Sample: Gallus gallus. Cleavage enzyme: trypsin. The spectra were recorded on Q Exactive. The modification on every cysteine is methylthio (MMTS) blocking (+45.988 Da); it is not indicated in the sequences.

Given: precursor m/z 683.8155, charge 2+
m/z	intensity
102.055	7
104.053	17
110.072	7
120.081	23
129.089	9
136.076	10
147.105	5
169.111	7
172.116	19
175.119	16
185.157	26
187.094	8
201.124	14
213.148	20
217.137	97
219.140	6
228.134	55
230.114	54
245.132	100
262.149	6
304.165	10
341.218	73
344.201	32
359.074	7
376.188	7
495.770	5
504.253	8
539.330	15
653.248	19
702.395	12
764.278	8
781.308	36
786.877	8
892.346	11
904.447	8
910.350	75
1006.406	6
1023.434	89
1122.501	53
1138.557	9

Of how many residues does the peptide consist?
Peptide length = 11 residues.

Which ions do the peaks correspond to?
{"175.119": "y1 +R", "262.149": "y2 +S", "504.253": "y4 +QN", "653.248": "y5 +C", "781.308": "y6 +Q", "910.350": "y7 +E", "1023.434": "y8 +I", "1122.501": "y9 +V", "245.132": "b2 +ML", "344.201": "b3 +V", "764.278": "y6-17", "892.346": "y7-18", "1006.406": "y8-17", "217.137": "a2", "102.055": "E immonium", "104.053": "M immonium"}

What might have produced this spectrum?
MLVIEQCQNSR
Confidence: almost certain, 99%

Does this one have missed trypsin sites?
Zero missed sites.

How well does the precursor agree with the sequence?
Theoretical m/z 683.8174; mass error -2.8 ppm.

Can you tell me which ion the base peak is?
The peak at m/z 245.132 is b2: the first 2 residues (ML), charge 1+.